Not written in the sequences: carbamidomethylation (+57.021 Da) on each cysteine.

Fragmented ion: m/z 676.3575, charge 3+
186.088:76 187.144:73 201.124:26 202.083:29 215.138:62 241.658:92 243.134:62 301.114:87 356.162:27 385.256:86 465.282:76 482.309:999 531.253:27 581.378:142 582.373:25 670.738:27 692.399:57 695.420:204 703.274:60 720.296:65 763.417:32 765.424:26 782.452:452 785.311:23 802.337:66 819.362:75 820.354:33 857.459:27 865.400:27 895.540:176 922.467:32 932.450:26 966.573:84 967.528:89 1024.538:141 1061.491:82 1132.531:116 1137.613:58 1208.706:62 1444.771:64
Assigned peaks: b2 = 186.09, int LS = 201.12, int SN = 202.08, int LQ[+0.9840]-CO = 215.14, y4²⁺ = 241.66, int LQ[+0.9840] = 243.13, b3 = 301.11, y3 = 385.26, y4-NH3 = 465.28, y4 = 482.31, y5 = 581.38, y6 = 695.42, b7-NH3 = 703.27, b7 = 720.30, y7-NH3 = 765.42, y7 = 782.45, b8-NH3 = 802.34, b8 = 819.36, y8 = 895.54, b9 = 932.45, y9 = 966.57, b10 = 1061.49, b11 = 1132.53, y11 = 1208.71
Leading candidate: ANDYANAVLQ[+0.9840]ALSNVPPLR
Conf.: high, 99%
PTMs: deamidation on Q10
Molecular formula: C89H143N25O29
Theoretical neutral mass: 2026.0484 Da
Share of listed intensity explained: 81%
Backbone bonds with an ion: 12 of 18
Species: Homo sapiens
Stretches of unproven order: A1-N2, Y4-A7, P17-R19

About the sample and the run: Sample: Homo sapiens. The sample: run type: fraction series; material: cell lysate tryptic digest; method: 2D SCX-RP UHPLC-MS/MS, long gradients; fraction: SCX 20 mM salt step. Proteins were subjected to digestion with trypsin. Fragmentation was carried out by HCD.